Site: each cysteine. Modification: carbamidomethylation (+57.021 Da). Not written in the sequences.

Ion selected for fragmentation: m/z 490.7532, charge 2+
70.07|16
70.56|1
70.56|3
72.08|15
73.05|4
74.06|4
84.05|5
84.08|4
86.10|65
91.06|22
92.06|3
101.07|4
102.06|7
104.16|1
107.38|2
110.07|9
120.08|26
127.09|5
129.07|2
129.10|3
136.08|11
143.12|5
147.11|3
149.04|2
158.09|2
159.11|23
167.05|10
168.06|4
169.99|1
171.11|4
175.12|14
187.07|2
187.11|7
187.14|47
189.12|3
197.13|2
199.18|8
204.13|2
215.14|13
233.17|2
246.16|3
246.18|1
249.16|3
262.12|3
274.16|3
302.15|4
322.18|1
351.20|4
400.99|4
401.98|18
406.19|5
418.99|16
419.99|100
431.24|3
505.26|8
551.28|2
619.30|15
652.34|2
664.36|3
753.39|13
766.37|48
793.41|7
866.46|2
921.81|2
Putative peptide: TLFNVCAR [confident]
Mods: only the fixed ones; Chemical formula: C42H69N13O12S; Bonds covered: 6 of 7; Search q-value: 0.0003
Peak labels: V immonium (72.08), a1 (74.06), L/I immonium (86.10), F immonium (120.08), y1-17 (158.09), y1 (175.12), a2 (187.14), b2-18 (197.13), b2 (215.14), y2 (246.16), internal FN (262.12), y3 (406.19), y4 (505.26), y5 (619.30), y6 (766.37)

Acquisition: Sample species: Pseudomonas aeruginosa BWHPSA046. Sample conditions: strain: PAO1; material: total cell lysate; extract: streptavidin enrichment of desthiobiotin-clicked proteins. Protease for the digest: trypsin. Mass spectrometer: Q Exactive Plus. The peak lists were processed by MaxQuant, which moves fragments of known charge to their 1+ m/z.